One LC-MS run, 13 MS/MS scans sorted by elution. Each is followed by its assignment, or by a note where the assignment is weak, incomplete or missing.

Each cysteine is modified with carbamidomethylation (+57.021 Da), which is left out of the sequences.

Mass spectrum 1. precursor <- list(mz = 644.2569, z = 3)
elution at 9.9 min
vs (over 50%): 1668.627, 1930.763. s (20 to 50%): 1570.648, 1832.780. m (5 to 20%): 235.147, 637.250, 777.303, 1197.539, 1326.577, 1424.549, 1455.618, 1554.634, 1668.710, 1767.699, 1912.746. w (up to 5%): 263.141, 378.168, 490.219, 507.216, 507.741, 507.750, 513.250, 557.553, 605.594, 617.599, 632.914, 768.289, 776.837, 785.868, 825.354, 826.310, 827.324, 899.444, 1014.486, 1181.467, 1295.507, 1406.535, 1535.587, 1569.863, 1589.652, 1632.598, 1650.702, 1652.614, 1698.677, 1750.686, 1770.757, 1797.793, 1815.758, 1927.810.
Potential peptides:
1. YVDTYKY(ph)LEEEY(ph)R (20%)
2. YVDTY(ph)KY(ph)LEEEYR (15%)
3. YVDTY(ph)KYLEEEY(ph)R (5%)
4. something unlisted (60%)
The fragments leave the site open.
Annotation, taking the likeliest candidate:
1668.627,y11
1930.763,precursor
1767.699,y12
235.147,a2
777.303,y10++
263.141,b2
826.310,y11-NH3++
378.168,b3
1750.686,y12-NH3
1535.587,y10-H2O

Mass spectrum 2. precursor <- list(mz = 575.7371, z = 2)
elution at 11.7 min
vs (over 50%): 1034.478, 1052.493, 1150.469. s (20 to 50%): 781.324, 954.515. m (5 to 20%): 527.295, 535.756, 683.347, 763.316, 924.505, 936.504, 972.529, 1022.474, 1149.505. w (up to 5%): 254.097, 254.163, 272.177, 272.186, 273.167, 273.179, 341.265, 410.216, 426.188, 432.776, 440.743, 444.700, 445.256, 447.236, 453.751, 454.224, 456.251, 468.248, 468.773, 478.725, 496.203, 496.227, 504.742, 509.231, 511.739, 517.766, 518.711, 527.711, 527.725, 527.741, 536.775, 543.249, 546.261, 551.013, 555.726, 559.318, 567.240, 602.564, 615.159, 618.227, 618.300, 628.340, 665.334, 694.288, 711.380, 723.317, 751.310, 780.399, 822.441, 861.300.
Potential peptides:
1. RS(ph)TSLSS(ph)PR (45%)
2. RST(ph)SLSS(ph)PR (20%)
3. RS(ph)TSLS(ph)SPR (10%)
4. something unlisted (25%)
The fragments leave the site open.
Annotation, taking the likeliest candidate:
1150.469,precursor
781.324,b7-H3PO4
527.295,b5-H3PO4
861.300,b7-H2O
694.288,b6-H2O
628.340,y6-H3PO4
254.163,y2-H2O

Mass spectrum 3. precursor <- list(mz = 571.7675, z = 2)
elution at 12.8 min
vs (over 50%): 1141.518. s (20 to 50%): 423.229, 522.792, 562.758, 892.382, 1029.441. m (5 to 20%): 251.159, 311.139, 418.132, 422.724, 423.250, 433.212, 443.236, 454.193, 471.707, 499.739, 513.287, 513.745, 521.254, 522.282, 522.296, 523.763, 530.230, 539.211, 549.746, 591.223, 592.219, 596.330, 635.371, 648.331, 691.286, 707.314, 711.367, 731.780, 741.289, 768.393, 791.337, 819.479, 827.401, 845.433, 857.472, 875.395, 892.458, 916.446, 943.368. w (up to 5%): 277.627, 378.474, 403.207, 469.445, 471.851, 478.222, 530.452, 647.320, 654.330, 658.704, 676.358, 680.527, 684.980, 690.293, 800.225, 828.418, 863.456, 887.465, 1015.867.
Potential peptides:
1. IHTTVNSY(ph)K (98%)
Annotation:
562.758,precursor-H2O++
1029.441,y8
892.382,y7
591.223,y4
791.337,y6
690.293,y5

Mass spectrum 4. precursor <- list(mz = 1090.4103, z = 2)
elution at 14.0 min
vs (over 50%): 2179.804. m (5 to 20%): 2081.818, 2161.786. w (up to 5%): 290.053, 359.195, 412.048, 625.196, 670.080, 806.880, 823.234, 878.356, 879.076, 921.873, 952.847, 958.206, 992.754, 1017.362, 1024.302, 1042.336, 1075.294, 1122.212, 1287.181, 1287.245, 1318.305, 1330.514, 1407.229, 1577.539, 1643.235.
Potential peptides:
1. TGVTSTSDS(ph)EEEGDDQEGEK (20%)
2. TGVTSTS(ph)DSEEEGDDQEGEK (15%)
3. TGVTS(ph)TSDSEEEGDDQEGEK (15%)
4. TGVTST(ph)SDSEEEGDDQEGEK (5%)
5. something unlisted (45%)
The fragments leave the site open.
Annotation, taking the likeliest candidate:
2179.804,precursor
359.195,b4
952.847,y17-H2O++

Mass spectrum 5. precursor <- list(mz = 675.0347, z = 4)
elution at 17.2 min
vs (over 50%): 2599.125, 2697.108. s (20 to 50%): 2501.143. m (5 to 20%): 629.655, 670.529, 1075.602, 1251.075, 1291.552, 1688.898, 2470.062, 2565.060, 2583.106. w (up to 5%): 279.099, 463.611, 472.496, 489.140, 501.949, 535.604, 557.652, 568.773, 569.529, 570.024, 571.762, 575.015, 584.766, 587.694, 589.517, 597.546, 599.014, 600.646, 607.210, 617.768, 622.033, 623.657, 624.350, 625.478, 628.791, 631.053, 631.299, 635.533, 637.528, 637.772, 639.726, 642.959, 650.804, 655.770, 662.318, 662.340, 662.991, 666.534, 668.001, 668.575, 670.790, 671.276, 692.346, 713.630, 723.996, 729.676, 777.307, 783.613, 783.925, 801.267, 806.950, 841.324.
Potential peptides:
1. DNSNS(ph)DS(ph)EGEDRRPAGPPREPVR (20%)
2. DNS(ph)NS(ph)DSEGEDRRPAGPPREPVR (20%)
3. DNS(ph)NSDS(ph)EGEDRRPAGPPREPVR (20%)
4. something unlisted (40%)
The fragments leave the site open.
Annotation, taking the likeliest candidate:
2697.108,precursor
1291.552,y22++
1688.898,y15
670.529,precursor-H2O++++
2565.060,y22-NH3
1075.602,y10
597.546,b15+++
662.318,y17+++
617.768,y21++++

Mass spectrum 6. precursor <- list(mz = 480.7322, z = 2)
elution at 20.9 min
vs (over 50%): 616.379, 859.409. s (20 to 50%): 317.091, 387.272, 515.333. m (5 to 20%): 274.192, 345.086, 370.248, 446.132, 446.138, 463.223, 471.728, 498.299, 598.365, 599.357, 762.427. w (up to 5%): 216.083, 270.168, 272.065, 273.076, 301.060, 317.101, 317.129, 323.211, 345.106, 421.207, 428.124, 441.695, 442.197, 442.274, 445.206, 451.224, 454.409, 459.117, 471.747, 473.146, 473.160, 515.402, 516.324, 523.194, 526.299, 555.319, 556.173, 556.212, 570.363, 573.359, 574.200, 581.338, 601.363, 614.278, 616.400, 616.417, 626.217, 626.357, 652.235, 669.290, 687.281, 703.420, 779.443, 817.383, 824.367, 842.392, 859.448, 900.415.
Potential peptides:
1. TY(ph)TQLVR (98%)
Annotation:
616.379,y5
859.409,y6
317.091,a2
387.272,y3
515.333,y4
598.365,y5-H2O
471.728,precursor-H2O++
599.357,y5-NH3
345.086,b2
446.132,b3
274.192,y2
498.299,y4-NH3
370.248,y3-NH3
842.392,y6-NH3
574.200,b4
428.124,b3-H2O
473.146,int(Y(ph)TQ)
556.173,b4-H2O
421.207,y6-H2O++
687.281,b5

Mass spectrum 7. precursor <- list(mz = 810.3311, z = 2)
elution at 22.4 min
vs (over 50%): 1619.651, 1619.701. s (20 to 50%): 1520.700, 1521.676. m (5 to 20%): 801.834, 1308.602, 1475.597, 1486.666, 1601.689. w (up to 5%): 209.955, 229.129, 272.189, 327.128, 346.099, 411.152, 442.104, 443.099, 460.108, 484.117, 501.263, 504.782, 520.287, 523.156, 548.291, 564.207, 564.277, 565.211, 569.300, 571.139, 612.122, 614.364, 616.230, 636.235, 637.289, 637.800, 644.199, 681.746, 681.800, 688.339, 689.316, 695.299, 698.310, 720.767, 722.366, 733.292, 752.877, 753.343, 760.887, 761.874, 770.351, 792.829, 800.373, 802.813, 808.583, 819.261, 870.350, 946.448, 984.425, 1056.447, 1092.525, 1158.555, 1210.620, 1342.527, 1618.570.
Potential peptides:
1. SGS(ph)PNLPHSVSS(ph)YK (40%)
2. SGS(ph)PNLPHSVS(ph)SYK (20%)
3. SGS(ph)PNLPHSVSSY(ph)K (15%)
4. something unlisted (25%)
The fragments leave the site open.
Annotation, taking the likeliest candidate:
1619.651,precursor
1308.602,y11
1475.597,y12
523.156,b5
984.425,y8
636.235,b6
689.316,y12-H3PO4++
564.207,y4
1056.447,b10
870.350,b8
1210.620,y11-H3PO4
733.292,b7

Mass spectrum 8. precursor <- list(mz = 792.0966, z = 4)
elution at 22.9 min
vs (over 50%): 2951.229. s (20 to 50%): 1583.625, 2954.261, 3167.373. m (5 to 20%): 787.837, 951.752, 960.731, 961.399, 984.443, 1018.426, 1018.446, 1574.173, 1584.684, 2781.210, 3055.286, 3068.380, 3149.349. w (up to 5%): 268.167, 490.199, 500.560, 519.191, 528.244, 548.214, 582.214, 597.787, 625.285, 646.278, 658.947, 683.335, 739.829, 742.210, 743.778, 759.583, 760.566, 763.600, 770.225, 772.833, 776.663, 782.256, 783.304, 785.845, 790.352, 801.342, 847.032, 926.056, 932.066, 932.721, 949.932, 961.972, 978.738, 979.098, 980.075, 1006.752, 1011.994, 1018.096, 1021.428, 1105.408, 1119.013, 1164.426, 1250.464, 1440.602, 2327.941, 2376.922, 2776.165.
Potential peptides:
1. LTASEQAHPQEPAESAHEPRLS(ph)AEY(ph)EK (30%)
2. LTASEQAHPQEPAES(ph)AHEPRLSAEY(ph)EK (10%)
3. something unlisted (60%)
The fragments leave the site open.
Annotation, taking the likeliest candidate:
2951.229,y25
2954.261,y26-H3PO4
787.837,precursor-NH3++++
1018.426,y26+++ 13C
960.731,y24+++
2327.941,y19
2776.165,y23-NH3
1018.096,y26+++
1440.602,y24++
268.167,b3-H2O
776.663,y19+++
683.335,b7-H2O
519.191,y3

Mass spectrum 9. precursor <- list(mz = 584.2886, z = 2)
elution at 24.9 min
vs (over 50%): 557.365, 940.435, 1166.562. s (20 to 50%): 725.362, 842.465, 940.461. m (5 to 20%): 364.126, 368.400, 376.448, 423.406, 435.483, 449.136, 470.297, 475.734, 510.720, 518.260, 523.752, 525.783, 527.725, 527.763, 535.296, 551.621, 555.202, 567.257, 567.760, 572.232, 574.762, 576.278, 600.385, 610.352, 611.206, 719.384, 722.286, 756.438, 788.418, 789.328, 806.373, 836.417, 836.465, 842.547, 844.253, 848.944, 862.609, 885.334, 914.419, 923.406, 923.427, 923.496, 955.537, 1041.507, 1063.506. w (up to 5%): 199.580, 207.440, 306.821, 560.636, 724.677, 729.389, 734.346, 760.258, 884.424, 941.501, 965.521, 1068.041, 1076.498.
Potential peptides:
1. NLSES(ph)PVITK (55%)
2. NLS(ph)ESPVITK (30%)
The fragments leave the site open.
Annotation, taking the likeliest candidate:
940.435,y8
557.365,y5
842.465,y8-H3PO4
535.296,precursor-H3PO4++
364.126,int(S(ph)PV)
518.260,y9-H2O++
611.206,b5
923.406,y8-NH3
955.537,y9-H3PO4
789.328,b7-H2O
923.496,b9-H3PO4

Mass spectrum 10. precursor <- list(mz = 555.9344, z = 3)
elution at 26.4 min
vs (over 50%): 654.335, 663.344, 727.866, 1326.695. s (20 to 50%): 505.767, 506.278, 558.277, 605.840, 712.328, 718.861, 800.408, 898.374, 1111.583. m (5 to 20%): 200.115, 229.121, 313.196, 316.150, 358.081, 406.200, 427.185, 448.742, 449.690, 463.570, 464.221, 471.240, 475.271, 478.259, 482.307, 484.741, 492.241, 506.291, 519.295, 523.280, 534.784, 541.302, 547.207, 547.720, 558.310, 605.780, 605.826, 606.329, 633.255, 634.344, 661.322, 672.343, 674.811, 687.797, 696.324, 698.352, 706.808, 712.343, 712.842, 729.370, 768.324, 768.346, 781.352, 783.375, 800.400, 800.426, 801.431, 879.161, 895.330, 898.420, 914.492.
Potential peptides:
1. IEDVTPIPS(ph)DSTRR (70%)
2. IEDVTPIPSDS(ph)TRR (20%)
3. IEDVTPIPSDST(ph)RR (10%)
The fragments leave the site open.
Annotation, taking the likeliest candidate:
663.344,y12-H3PO4++
727.866,y13-H3PO4++
1111.583,y10-H3PO4
898.374,y7
505.767,y9-H3PO4++
712.328,y12++
558.277,b5
449.690,y7++
519.295,y4
606.329,y11-H3PO4++ 13C
800.400,y7-H3PO4
316.150,int(DVT)
605.826,y11-H3PO4++

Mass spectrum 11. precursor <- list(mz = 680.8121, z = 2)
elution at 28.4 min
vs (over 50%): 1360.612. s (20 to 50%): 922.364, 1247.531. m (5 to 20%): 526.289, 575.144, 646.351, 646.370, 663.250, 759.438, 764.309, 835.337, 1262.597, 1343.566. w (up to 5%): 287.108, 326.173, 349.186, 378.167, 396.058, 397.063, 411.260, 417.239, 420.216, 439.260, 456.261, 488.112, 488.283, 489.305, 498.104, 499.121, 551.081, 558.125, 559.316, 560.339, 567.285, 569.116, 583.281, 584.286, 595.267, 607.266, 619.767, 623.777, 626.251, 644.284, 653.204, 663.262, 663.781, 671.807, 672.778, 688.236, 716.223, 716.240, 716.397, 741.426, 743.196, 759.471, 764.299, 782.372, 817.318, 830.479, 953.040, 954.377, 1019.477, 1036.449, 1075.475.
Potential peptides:
1. LPDISATY(ph)ASSR (98%)
Annotation:
1360.612,precursor
922.364,y8
1247.531,y11
835.337,y7
526.289,b5
663.250,y5
326.173,b3
671.807,precursor-H2O++
764.299,y6
349.186,y3
439.260,b4
411.260,a4
817.318,y7-H2O
420.216,y4

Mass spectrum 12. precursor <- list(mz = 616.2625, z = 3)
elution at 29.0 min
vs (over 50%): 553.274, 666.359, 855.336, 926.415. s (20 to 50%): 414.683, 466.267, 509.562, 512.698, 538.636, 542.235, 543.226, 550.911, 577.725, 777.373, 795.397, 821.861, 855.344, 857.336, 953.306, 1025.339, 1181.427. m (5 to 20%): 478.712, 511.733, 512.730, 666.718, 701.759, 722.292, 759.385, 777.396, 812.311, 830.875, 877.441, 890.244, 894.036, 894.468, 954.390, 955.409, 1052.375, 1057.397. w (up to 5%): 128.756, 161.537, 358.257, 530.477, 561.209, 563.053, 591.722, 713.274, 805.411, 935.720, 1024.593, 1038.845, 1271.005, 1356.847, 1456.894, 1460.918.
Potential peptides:
1. ALRS(ph)DS(ph)YVELSQYR (45%)
2. ALRS(ph)DSY(ph)VELSQYR (40%)
3. ALRSDS(ph)Y(ph)VELSQYR (5%)
The fragments leave the site open.
Annotation, taking the likeliest candidate:
553.274,y4
666.359,y5
855.336,b7-H3PO4
1181.427,b9
953.306,b7
542.235,b9-H3PO4++
795.397,y6
894.468,y7
777.396,y6-H2O
877.441,y7-NH3
1052.375,b8

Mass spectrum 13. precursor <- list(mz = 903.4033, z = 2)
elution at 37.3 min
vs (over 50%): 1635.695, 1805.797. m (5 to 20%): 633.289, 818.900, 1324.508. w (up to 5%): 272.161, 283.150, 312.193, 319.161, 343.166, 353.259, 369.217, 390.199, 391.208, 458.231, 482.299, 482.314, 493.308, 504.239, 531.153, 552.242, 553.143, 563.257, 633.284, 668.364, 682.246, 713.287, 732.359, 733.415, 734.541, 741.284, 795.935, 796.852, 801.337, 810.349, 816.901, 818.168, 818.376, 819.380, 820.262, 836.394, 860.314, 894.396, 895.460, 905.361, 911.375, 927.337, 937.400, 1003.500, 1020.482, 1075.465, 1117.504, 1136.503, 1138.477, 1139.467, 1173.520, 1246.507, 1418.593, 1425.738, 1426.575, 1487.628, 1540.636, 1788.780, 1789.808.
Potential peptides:
1. GLPLTGEY(ph)YVENADGK (90%)
2. GLPLTGEYY(ph)VENADGK (10%)
The fragments leave the site open.
Annotation, taking the likeliest candidate:
1635.695,y14
1805.797,precursor
1324.508,y11
633.284,y6
504.239,y5
482.299,b5
713.287,y12++
312.193,int(PLT)
732.359,y7
668.364,b7
1173.520,b10
894.396,precursor-H2O++
272.161,int(LTG)
390.199,y4
319.161,y3
1487.628,b13
741.284,int(PLTGEY(ph))
531.153,int(TGEY(ph))

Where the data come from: The specimen is from Homo sapiens. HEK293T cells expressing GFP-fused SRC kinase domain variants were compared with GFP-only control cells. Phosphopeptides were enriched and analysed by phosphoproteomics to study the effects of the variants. Sample conditions: strain: HEK293T; material: cell lysate; extract: TiO2 phosphopeptide enrichment. Proteolysis was carried out with trypsin.